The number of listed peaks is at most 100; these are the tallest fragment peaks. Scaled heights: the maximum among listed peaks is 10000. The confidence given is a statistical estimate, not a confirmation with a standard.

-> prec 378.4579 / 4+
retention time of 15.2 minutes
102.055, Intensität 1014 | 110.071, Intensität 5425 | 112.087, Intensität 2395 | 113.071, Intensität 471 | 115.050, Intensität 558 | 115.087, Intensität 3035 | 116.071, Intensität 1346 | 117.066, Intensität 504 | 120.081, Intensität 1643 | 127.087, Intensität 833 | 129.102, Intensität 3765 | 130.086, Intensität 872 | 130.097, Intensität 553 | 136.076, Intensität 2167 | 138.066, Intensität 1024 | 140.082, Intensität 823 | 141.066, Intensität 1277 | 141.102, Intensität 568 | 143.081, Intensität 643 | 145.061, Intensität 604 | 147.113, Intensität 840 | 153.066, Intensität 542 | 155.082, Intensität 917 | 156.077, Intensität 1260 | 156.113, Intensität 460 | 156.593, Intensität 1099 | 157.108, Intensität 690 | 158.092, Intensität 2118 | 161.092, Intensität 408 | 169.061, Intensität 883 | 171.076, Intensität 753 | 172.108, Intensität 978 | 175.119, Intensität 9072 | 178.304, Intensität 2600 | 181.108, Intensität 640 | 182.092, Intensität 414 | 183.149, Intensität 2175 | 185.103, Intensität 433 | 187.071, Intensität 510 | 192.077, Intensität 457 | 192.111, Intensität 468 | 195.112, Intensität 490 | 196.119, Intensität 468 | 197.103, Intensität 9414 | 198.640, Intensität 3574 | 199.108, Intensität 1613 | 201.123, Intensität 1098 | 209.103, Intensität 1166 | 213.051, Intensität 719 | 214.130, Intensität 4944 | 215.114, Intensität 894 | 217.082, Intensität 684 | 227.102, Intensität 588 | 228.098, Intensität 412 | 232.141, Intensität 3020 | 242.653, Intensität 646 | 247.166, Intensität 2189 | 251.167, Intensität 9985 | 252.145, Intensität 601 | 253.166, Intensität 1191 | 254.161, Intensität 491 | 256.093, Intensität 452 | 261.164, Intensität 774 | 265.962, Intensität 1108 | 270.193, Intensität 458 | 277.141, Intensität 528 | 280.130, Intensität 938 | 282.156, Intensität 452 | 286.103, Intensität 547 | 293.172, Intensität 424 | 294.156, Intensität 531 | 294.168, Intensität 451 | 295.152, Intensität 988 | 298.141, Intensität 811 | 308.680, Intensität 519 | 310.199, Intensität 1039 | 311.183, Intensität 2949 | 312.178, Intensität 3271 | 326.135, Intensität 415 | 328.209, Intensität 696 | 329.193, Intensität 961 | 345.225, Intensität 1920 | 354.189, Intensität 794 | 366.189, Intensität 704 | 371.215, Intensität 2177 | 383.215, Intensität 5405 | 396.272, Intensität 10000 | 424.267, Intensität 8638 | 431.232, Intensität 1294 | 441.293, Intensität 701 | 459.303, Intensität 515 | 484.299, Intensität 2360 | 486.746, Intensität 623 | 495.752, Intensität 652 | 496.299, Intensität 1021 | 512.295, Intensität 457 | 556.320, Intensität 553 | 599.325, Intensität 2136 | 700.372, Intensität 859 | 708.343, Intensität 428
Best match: GRPLPEGSTDIRGR
Probability: 99%
Runners-up: none
PTMs: none
Calculated mass: 1509.8012 Da
Share of listed intensity explained: 53%
Backbone bonds with an ion: 10 of 13
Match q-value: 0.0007
Protein: Basement membrane-specific heparan sulfate proteoglycan core protein-like (O3P69_003489, A0AAW0UHW4)
Protein's organism: Scylla paramamosain
Neutral mass: 1509.802 Da
Order not fixed by the main ion series: G1-R2, G7-T9
Fragment assignments: [(102.06, "E immonium"), (112.09, "R-17 immonium"), (117.07, "internal GS-28"), (130.09, "y_3(3+)"), (145.06, "internal GS"), (157.11, "y_1-18"), (158.09, "y_1-17"), (169.06, "internal EG-18"), (175.12, "y_1"), (187.07, "internal EG"), (196.12, "b_2-18"), (197.10, "b_2-17"), (199.11, "internal PE-28"), (214.13, "b_2"), (215.11, "y_2-17"), (217.08, "internal TD"), (227.10, "internal PE"), (232.14, "y_2"), (242.65, "y_4-17(2+)"), (251.17, "y_4(2+)"), (254.16, "internal RP"), (261.16, "b_5(2+)"), (270.19, "internal IR"), (293.17, "b_3-18"), (294.16, "b_3-17"), (308.68, "y_5(2+)"), (311.18, "b_3"), (371.22, "y_3-17"), (396.27, "a_4"), (424.27, "b_4"), (431.23, "y_8(2+)"), (484.30, "y_4-17"), (486.75, "y_9-18(2+)"), (495.75, "y_9(2+)"), (599.33, "y_5-17"), (700.37, "y_6-17")]

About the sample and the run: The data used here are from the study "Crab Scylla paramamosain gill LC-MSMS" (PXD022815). The sample was prepared from Scylla paramamosain. The protease here was trypsin. The fragmentation method was HCD, and the measurements were made on Orbitrap Fusion Lumos.